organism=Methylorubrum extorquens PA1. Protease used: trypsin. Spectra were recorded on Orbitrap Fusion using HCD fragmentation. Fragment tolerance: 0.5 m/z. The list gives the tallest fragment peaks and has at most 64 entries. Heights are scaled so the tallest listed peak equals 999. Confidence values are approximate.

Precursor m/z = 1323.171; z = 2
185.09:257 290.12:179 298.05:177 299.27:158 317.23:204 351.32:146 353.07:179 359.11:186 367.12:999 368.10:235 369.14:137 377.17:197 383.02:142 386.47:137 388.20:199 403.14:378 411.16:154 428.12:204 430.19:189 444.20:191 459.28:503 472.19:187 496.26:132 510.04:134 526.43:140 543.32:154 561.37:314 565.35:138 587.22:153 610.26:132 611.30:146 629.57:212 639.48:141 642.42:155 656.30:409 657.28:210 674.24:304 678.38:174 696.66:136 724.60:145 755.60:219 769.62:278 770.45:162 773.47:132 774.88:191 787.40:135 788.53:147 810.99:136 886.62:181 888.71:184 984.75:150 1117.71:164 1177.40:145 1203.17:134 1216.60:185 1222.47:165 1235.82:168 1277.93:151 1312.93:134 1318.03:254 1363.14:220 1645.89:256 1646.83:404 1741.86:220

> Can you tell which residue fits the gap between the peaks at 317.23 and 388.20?
The distance between the peaks is 70.97, which fits the residue mass of alanine (A), 71.04.

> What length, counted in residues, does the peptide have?
Its length is 25 residues.

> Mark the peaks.
y3 +VAK 317.23 | y4 +A 388.20 | y5 +A 459.28 | y7 +GI 629.57 | y11 1117.71 | y12 +V 1216.60 | y15 2+ +C[Carbamidomethyl]AT 774.88 | y16 +P 1645.89 | b2 +AI 185.09 | b3 +I 298.05 | b5 +C[Carbamidomethyl]E 587.22 | b6 +S 674.24 | b7 +I 787.40 | b8 +V 886.62 | y7-H2O 611.30 | y17-H2O 1741.86 | b6-H2O 656.30 | a4 430.19 | b6-H2O isotope 657.28

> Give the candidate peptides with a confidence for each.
{"AIIC[Carbamidomethyl]ESIVNPC[Carbamidomethyl]ATVMDIEGIAAVAK": "confident, 99%"}

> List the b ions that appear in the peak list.
b2, b3, b5, b6, b7 and b8.

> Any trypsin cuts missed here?
Missed sites: 0.

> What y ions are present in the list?
y3, y4, y5, y7, y11, y12, y15 and y16.